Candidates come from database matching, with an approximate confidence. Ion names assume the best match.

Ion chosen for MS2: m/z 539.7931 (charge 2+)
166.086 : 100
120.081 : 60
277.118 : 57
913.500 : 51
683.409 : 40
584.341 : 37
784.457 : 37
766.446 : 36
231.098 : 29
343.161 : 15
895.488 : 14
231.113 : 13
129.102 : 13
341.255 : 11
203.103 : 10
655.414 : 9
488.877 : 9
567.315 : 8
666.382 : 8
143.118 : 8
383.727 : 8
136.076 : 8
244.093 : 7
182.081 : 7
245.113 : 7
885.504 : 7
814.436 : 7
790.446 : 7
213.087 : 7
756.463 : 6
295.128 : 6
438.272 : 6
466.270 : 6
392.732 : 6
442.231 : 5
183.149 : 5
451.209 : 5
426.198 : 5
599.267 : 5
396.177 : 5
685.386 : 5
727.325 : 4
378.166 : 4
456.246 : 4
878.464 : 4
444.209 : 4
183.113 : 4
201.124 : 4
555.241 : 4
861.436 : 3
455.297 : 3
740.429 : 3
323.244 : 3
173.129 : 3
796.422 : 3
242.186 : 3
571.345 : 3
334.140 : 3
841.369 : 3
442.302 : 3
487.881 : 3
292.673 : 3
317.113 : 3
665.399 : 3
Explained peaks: y1 at 166.086; y2 at 295.128; y3 at 396.177; b2 at 242.186; b3 at 341.255; b4 at 455.297; b5 at 584.341; b5^2 at 292.673; b6 at 683.409; b7 at 784.457; b7^2 at 392.732; b8 at 913.500; y2-18 at 277.118; y3-18 at 378.166; b3-18 at 323.244; b4-17 at 438.272; b5-17 at 567.315; b6-18 at 665.399; b6-17 at 666.382; b7-18 at 766.446; b7-18^2 at 383.727; b8-18 at 895.488; a6 at 655.414; a7 at 756.463; a8 at 885.504; VT-28 internal at 173.129; VT-18 internal at 183.113; VT internal at 201.124; TE-28 internal at 203.103; TE-18 internal at 213.087; TE internal at 231.098; NE internal at 244.093; VNE internal at 343.161; VNEV internal at 442.231; NEVT internal at 444.209; LVNE internal at 456.246; imm(F) at 120.081
Possible identities:
1. KLVNEVTEF 99%
Mods: none
Chemical formula: C49H79N11O16
Matched intensity: 81%
Bond coverage: 7 of 8
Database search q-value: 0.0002
Protein: Albumin (ALB, P02768)
Protein positions: 65-73
Protein's organism: Homo sapiens
Measured neutral mass: 1077.572 Da
Stretches of unproven order: K1-L2

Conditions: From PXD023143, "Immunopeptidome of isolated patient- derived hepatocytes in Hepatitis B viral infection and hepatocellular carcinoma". Sample: Homo sapiens. Conditions of this sample: extract: HLA-I bound peptides (immunoprecipitation). Protease treatment was omitted before the peptides were measured. MS instrument: Orbitrap Fusion Lumos | fragmentation: HCD.